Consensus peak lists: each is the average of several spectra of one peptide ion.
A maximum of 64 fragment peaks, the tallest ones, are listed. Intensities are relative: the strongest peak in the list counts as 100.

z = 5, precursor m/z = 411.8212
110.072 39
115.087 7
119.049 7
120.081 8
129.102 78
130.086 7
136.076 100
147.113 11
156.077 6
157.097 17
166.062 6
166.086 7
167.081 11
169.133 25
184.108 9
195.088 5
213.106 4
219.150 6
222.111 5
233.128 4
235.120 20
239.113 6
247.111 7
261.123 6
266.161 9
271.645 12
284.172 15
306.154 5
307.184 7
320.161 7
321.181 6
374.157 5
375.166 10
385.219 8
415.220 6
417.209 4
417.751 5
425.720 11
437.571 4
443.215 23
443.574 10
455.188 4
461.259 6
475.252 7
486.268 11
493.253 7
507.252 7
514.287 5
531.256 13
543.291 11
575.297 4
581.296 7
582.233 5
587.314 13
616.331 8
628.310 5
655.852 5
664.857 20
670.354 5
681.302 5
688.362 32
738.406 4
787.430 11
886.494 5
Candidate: GVYPNPVPHAHVVTTTTHK
Confidence: very strong
Lower-ranked matches: -
Chemical formula: C93H143N27O26
Monoisotopic mass: 2054.0698 Da
Matched intensity: 69%
Bond coverage: 15 of 18
Source protein: Serine hydroxymethyltransferase (glyA, P0A825)
Residues: 211-229
Peaks accounted for: [(147.11, "y1"), (284.17, "y2"), (385.22, "y3"), (486.27, "y4"), (587.31, "y5"), (688.36, "y6"), (787.43, "y7"), (886.49, "y8"), (616.33, "y11^2"), (664.86, "y12^2"), (443.57, "y12^3"), (157.10, "b2"), (320.16, "b3"), (417.21, "b4"), (531.26, "b5"), (628.31, "b6"), (130.09, "y1-NH3"), (266.16, "y2-H2O"), (184.11, "y3-H2O^2"), (670.35, "y6-H2O"), (655.85, "y12-H2O^2"), (129.10, "a2"), (233.13, "int. YP-CO"), (235.12, "int. PH"), (239.11, "int. TH"), (261.12, "int. YP"), (306.15, "int. PHA"), (375.17, "int. YPN"), (443.22, "int. PHAH"), (110.07, "immonium H"), (136.08, "immonium Y")]

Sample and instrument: The sample originates from Escherichia coli. Spectra were acquired by HCD fragmentation.